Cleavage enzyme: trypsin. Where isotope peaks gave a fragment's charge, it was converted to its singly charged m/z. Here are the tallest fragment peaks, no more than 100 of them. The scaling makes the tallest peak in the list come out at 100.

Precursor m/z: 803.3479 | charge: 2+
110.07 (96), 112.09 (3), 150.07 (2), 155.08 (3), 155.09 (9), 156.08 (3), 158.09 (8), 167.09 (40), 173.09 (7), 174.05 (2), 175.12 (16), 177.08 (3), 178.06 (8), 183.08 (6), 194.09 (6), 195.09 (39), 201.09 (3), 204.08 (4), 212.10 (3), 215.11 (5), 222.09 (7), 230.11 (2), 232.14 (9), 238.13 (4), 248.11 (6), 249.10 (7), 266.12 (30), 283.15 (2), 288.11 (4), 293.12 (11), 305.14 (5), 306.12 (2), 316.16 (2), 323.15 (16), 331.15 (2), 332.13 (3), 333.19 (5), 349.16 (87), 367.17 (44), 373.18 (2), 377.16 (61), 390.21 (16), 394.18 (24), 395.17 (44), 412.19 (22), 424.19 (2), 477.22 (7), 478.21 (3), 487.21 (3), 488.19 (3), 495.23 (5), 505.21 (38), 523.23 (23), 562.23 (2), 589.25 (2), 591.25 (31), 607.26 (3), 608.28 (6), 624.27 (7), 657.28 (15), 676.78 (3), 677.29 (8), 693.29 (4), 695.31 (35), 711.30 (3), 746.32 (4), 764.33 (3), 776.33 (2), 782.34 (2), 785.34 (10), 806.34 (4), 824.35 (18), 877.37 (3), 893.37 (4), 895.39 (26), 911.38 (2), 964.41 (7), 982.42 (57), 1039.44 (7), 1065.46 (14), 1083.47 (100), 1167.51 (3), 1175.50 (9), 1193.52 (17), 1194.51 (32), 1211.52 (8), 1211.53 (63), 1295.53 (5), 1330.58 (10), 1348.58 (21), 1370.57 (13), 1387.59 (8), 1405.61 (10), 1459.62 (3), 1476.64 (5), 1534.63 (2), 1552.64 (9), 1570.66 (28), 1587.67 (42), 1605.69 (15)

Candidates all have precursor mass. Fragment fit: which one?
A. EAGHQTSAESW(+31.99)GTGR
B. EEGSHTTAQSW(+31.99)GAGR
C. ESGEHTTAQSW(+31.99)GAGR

The answer is A. Series b and y, matched ions: 21 for A, 3 for B and 4 for C.

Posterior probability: 90%
Identified fragments:
* 110.07 = imm. H
* 112.09 = imm. R-NH3
* 158.09 = y1-NH3
* 167.09 = internal GH-CO
* 173.09 = a2
* 175.12 = y1
* 183.08 = b2-H2O
* 195.09 = internal GH
* 201.09 = b2
* 215.11 = y2-NH3
* 230.11 = a3
* 232.14 = y2
* 238.13 = internal HQ-CO
* 266.12 = internal HQ
* 316.16 = y3-NH3
* 323.15 = internal GHQ
* 333.19 = y3
* 367.17 = a4
* 373.18 = y4-NH3
* 377.16 = b4-H2O
* 390.21 = y4
* 394.18 = internal AGHQ
* 395.17 = b4
* 424.19 = internal GHQT
* 495.23 = a5
* 505.21 = b5-H2O
* 523.23 = b5
* 591.25 = y5-NH3
* 608.28 = y5
* 624.27 = b6
* 693.29 = b7-H2O
* 695.31 = y6
* 711.30 = b7
* 764.33 = b8-H2O
* 782.34 = b8
* 806.34 = y7-H2O
* 824.35 = y7
* 877.37 = y8-H2O
* 893.37 = b9-H2O
* 895.39 = y8
* 911.38 = b9
* 964.41 = y9-H2O
* 982.42 = y9
* 1065.46 = y10-H2O
* 1083.47 = y10
* 1193.52 = y11-H2O
* 1194.51 = y11-NH3
* 1211.53 = y11
* 1330.58 = y12-H2O
* 1348.58 = y12
* 1387.59 = y13-H2O
* 1405.61 = y13
* 1459.62 = y14-NH3
* 1476.64 = y14
* 1605.69 = precursor